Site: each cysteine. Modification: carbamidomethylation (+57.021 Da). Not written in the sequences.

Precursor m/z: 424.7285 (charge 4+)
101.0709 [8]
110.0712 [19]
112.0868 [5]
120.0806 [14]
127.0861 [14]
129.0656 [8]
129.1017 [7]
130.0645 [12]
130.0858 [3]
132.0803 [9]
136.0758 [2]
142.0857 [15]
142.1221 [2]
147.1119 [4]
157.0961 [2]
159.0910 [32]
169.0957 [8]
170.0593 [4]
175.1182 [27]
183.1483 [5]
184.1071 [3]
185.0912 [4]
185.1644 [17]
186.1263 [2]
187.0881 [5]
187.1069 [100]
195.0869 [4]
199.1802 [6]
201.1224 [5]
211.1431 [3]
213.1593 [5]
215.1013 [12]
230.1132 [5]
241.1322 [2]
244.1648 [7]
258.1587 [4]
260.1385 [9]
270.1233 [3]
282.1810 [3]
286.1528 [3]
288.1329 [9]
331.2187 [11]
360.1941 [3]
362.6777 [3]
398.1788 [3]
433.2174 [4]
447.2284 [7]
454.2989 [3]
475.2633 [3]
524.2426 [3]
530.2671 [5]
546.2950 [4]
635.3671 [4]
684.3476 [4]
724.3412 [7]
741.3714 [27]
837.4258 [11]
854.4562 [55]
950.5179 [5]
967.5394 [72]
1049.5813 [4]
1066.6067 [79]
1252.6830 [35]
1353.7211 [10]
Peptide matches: {"DVGATWVILGHSERR": "99%"}
Molecular formula: C74H118N24O22; Theoretical neutral mass: 1694.8853 Da; Mass error: -0.2 ppm; Backbone bonds with an ion: 10 of 14; Protein: Triosephosphate isomerase (DASC09_015520, A0AAV5QHG6); Residues: 88-102; Measured neutral mass: 1694.885 Da
Annotation: 101.0709 is GA-CO internal; 110.0712 is Imm-H; 112.0868 is Imm-R-NH3; 129.0656 is GA internal; 129.1017 is VG-CO internal; 157.0961 is VG internal; 159.0910 is Imm-W; 175.1182 is y(1); 185.1644 is VI-CO internal; 187.1069 is a(2); 195.0869 is GH internal; 213.1593 is VI internal; 215.1013 is b(2); 230.1132 is GAT internal; 258.1587 is WV-CO internal; 260.1385 is TW-CO internal; 270.1233 is TW-H2O internal; 286.1528 is WV internal; 288.1329 is TW internal; 331.2187 is y(2); 362.6777 is y(6)-NH3++; 475.2633 is y(8)-H2O++; 530.2671 is y(4)-NH3; 684.3476 is y(5); 724.3412 is y(6)-NH3; 741.3714 is y(6); 837.4258 is y(7)-NH3; 854.4562 is y(7); 950.5179 is y(8)-NH3; 967.5394 is y(8); 1049.5813 is y(9)-NH3; 1066.6067 is y(9); 1252.6830 is y(10); 1353.7211 is y(11)

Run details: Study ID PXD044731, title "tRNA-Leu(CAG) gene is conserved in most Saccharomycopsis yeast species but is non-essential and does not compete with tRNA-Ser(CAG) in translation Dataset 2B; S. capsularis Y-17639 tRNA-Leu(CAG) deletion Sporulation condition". Sampled organism(s): Saccharomycopsis capsularis. Sample details: strain: NRRL Y-17639; genotype: tRNA-Leu(CAG) deletion; material: cells; treatment: sporulation condition; medium: YM agar; time: 24 days at 25 °C. Proteolysis: trypsin. Data were collected on Q Exactive. The software merged each recognised isotope cluster into one peak at charge 1.